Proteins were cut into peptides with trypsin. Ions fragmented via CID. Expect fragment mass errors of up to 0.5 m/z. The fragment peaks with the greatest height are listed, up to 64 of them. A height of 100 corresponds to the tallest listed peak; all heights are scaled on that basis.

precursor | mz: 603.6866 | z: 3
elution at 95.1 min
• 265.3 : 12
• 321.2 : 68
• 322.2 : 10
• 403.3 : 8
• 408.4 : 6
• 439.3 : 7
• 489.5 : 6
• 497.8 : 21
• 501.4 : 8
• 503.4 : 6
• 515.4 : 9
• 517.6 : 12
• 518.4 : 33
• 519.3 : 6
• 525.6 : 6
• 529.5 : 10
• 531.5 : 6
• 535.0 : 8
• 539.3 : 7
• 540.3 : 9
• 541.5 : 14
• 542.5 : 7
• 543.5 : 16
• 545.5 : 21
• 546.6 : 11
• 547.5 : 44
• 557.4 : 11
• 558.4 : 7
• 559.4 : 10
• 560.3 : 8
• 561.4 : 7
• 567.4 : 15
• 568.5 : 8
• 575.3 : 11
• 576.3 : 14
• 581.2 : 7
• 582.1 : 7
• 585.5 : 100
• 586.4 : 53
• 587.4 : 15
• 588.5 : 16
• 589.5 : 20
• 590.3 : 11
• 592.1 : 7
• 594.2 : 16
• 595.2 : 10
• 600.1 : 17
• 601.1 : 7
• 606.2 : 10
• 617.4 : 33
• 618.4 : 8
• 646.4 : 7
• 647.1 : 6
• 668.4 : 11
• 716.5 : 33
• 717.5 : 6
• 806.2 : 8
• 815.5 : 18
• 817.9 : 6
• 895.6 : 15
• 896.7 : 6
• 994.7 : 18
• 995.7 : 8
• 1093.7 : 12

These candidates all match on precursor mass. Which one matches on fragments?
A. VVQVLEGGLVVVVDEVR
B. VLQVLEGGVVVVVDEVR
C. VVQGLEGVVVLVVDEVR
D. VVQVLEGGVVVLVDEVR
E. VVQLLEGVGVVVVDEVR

A - VVQVLEGGLVVVVDEVR. Count of matched b and y ions: 13 for A, 9 for B, 7 for C, 7 for D and 10 for E.

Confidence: very high
Peaks accounted for:
403.3 → y_3
439.3 → b_9-H2O++
497.8 → b_10++
518.4 → y_4
519.3 → y_4 M+1
539.3 → b_5
547.5 → b_11++
617.4 → y_5
618.4 → y_5 M+1
646.4 → b_13++
668.4 → b_6
716.5 → y_6
717.5 → y_6 M+1
806.2 → y_15++
815.5 → y_7
895.6 → b_9
896.7 → b_9 M+1
994.7 → b_10
995.7 → b_10 M+1
1093.7 → b_11